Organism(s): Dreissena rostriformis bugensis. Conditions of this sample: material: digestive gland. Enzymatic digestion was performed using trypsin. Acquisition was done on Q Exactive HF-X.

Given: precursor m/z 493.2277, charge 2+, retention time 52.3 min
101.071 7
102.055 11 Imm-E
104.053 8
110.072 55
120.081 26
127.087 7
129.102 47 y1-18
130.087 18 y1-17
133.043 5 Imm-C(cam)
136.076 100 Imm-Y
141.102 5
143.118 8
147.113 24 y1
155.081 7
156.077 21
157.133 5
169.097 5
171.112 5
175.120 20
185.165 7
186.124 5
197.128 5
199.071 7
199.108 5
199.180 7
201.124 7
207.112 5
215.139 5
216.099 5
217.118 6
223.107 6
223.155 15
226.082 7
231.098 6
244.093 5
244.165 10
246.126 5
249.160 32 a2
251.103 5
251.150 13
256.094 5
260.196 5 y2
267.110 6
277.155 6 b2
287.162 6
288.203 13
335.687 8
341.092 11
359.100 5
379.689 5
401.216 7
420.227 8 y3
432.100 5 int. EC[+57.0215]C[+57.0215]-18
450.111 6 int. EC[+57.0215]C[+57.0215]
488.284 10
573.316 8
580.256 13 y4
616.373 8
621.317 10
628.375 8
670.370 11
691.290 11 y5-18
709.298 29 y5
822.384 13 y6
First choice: YLEC[+57.0215]C[+57.0215]IK - firm
PTMs: carbamidomethylation on C4 and carbamidomethylation on C5
Error: -0.0 ppm
Share of listed intensity explained: 44%
Stretches of unproven order: none